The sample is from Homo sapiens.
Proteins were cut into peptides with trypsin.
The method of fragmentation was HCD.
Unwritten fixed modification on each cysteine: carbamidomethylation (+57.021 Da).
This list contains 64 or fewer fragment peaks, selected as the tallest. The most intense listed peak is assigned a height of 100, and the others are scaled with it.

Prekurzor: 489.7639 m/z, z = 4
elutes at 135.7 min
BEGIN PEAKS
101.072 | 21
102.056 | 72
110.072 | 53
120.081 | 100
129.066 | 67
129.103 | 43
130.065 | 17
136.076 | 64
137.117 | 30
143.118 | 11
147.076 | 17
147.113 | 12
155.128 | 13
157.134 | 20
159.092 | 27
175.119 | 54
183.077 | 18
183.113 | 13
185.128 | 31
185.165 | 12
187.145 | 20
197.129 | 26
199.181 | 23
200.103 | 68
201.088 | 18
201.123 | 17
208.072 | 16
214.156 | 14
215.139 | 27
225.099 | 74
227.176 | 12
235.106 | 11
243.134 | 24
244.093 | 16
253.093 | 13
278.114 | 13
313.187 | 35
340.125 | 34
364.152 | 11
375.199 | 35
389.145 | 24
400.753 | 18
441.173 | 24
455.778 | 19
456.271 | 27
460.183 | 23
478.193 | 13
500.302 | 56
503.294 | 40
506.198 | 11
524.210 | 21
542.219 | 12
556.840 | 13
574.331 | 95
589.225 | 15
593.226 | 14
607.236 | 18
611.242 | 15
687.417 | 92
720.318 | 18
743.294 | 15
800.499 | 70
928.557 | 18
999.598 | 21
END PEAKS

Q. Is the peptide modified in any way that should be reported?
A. No, none.

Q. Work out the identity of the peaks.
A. 101.072 -> immonium Q, 102.056 -> immonium E, 110.072 -> immonium H, 157.134 -> LA-CO internal, 175.119 -> y1, 183.077 -> AE-H2O internal, 185.128 -> LA internal, 187.145 -> TL-CO internal, 197.129 -> TL-H2O internal, 199.181 -> LL-CO internal, 200.103 -> AQ internal, 201.088 -> AE internal, 215.139 -> TL internal, 225.099 -> b2, 227.176 -> LL internal, 253.093 -> HD internal, 313.187 -> LAQ internal, 340.125 -> b3, 375.199 -> y3, 400.753 -> y7++, 441.173 -> b4, 455.778 -> y8-H2O++, 456.271 -> y8-NH3++, 500.302 -> y9++, 503.294 -> y4, 524.210 -> b5-H2O, 542.219 -> b5, 556.840 -> y10++, 574.331 -> y5, 611.242 -> b6-H2O, 687.417 -> y6, 743.294 -> b7, 800.499 -> y7, 928.557 -> y8, 999.598 -> y9

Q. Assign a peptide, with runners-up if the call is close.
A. SHDTTSNTLAQLLAKAER [0.99]

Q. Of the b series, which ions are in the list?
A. b2, b3, b4, b5 and b7.

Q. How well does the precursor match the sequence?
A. theoretical_mz=489.7591; error=+9.8 ppm.